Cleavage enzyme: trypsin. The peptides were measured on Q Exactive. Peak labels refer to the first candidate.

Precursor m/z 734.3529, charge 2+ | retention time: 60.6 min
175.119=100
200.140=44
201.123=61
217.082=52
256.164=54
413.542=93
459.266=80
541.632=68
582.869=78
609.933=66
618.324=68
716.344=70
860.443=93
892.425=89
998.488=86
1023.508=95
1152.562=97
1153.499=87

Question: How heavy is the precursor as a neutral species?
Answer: That works out to 1466.691 Da: (m/z − 1.00728) × 2.

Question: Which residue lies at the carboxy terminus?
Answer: Residue: arginine (R).

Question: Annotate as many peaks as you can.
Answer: 175.119 is y1 | 618.324 is y5 | 860.443 is y7 | 1023.508 is y8 | 1152.562 is y9 | 217.082 is b2

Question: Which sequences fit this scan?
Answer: TDVEYELDEKAR
Chance of being right: 0.99
Other possibilities: none in contention

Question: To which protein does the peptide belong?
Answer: Alkaline phosphatase, tissue-nonspecific isozyme (Alpl, P09242), residues 232 to 243; number of other genes with the same peptide: 1.

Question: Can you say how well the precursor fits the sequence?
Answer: Calc. m/z 734.3517, error +1.6 ppm.